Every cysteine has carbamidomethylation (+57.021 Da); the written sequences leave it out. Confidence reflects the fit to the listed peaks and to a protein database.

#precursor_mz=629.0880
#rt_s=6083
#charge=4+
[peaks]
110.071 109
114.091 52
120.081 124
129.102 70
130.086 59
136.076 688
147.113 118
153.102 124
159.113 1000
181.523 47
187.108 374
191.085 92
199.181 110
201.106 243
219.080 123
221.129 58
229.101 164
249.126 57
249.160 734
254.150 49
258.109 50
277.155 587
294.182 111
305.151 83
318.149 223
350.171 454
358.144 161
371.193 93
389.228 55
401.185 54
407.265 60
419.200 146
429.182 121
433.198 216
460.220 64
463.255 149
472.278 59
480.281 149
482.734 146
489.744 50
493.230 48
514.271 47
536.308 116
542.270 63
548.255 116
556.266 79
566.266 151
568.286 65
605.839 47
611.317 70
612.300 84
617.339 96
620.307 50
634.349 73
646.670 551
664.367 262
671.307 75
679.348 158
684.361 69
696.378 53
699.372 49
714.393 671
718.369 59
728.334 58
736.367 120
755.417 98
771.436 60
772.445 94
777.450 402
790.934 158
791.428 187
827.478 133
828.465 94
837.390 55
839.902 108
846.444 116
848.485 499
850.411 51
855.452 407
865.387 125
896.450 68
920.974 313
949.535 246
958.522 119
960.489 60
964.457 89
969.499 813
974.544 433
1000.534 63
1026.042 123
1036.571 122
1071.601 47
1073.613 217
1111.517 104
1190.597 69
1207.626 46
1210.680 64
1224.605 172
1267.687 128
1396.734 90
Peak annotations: imm. H at 110.071, imm. F at 120.081, y1-H2O at 129.102, y1-NH3 at 130.086, imm. Y at 136.076, y1 at 147.113, a2 at 159.113, b2 at 187.108, internal PM-CO at 201.106, internal PM at 229.101, internal YI-CO at 249.160, internal YI at 277.155, b3 at 350.171, internal PME at 358.144, internal ALEG at 371.193, internal PMEA at 429.182, b4 at 463.255, y4 at 480.281, internal PHGYL at 568.286, y10(2+) at 605.839, y5 at 617.339, y11(2+) at 634.349, y17(3+) at 646.670, internal PMEALE at 671.307, y18(3+) at 684.361, y6 at 714.393, y13(2+) at 755.417, y14(2+) at 790.934, y7 at 827.478, y15-H2O(2+) at 846.444, y15(2+) at 855.452, y16(2+) at 920.974, y17-H2O(2+) at 960.489, y17(2+) at 969.499, y8 at 974.544, y18(2+) at 1026.042, y9 at 1073.613, y10 at 1210.680, y11 at 1267.687, y12 at 1396.734
Proposed peptides:
#1 SVYIIPMEALEGHVFLPHGYLK (secure)
Error: +1.6 ppm
Bonds covered: 18 of 21
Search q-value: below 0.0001
Species: Toxoplasma gondii
Precursor neutral mass: 2512.323 Da

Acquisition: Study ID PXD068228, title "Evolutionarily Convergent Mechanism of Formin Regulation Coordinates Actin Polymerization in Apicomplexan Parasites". Taxonomy: Toxoplasma gondii ME49. Sample details: strain: ME49; extract: in-gel tryptic digest. The proteins were cleaved with trypsin. Instrument = Orbitrap Eclipse.